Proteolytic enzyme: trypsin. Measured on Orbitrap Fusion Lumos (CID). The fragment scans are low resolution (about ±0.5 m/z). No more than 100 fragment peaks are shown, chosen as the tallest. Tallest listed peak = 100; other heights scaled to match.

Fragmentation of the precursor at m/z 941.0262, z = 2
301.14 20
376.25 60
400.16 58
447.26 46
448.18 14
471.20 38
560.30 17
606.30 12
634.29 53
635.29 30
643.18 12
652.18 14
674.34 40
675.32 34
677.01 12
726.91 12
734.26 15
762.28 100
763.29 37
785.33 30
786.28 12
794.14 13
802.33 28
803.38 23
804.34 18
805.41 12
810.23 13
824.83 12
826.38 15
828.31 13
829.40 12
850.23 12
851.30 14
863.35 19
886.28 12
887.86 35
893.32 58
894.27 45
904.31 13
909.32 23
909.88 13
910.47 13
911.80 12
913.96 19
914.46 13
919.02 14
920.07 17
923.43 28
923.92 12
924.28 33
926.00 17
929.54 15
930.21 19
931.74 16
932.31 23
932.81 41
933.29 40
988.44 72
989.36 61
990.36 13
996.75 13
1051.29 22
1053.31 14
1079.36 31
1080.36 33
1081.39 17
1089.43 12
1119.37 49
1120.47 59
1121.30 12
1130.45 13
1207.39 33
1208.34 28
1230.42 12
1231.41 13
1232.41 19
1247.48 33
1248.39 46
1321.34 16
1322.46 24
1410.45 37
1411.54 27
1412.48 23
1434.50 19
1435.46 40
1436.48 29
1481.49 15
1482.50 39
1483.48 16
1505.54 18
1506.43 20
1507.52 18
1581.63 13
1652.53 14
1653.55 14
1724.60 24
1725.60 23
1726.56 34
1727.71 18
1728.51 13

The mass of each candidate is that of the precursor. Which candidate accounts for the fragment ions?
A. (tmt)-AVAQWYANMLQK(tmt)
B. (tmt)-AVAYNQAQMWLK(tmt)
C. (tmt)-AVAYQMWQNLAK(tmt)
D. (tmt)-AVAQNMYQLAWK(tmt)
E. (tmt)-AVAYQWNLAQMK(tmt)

It's C: (tmt)-AVAYQMWQNLAK(tmt).

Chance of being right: 99%
What each peak is: b5 (762.28) | y6 (988.44) | y1 (376.25) | b6 (893.32) | b2 (400.16) | b4 (634.29) | y7 (1119.37) | y2 (447.26) | y4 (674.34) | b3 (471.20) | b5+i (763.29) | y9 (1410.45) | b8 (1207.39) | y8 (1247.48) | b7 (1079.36) | y5-NH3 (785.33) | y5 (802.33) | b8+i (1208.34) | y9+i (1411.54) | b11+i (1506.43) | b1 (301.14) | b10 (1434.50) | b11 (1505.54) | y3 (560.30) | a5 (734.26) | y2+i (448.18) | a4 (606.30) | y5-NH3+i (786.28)